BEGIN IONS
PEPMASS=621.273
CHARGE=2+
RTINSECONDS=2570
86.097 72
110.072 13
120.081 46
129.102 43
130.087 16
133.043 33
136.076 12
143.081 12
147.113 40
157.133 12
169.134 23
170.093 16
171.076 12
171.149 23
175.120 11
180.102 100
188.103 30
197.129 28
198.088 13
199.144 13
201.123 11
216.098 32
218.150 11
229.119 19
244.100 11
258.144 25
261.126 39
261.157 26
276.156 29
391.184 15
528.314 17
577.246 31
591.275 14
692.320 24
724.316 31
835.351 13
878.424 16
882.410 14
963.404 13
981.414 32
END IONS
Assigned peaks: y(1) +K (147.113) | y(2) +E (276.156) | y(3) +D (391.184) | y(5) +GE (577.246) | y(6) +F (724.316) | y(8) +EQ (981.414) | b(2) +LM(ox) (261.126) | y(1)-H2O (129.102) | y(1)-NH3 (130.087) | y(2)-H2O (258.144) | y(7)-NH3 (835.351) | y(8)-H2O (963.404) | b(2)-CH4SO (197.129) | immonium L/I (86.097) | immonium F (120.081)
Peptide: LM(ox)EQFGEDEK, probability 0.99
Chemical formula: C52H80N12O21S | Monoisotopic mass: 1240.5282 Da | Matched intensity: 48% | Bond coverage: 6 of 9 | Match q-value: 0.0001 | Protein match: J domain-containing protein (dnj-14, E5QCE7) | Location: 110-119 | Observed mass: 1240.531 Da

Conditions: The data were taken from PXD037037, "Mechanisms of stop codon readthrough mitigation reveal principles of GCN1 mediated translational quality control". The study's record names Caenorhabditis elegans and Homo sapiens. The digestion used trypsin. Instrument: Q Exactive HF; fragmentation: HCD.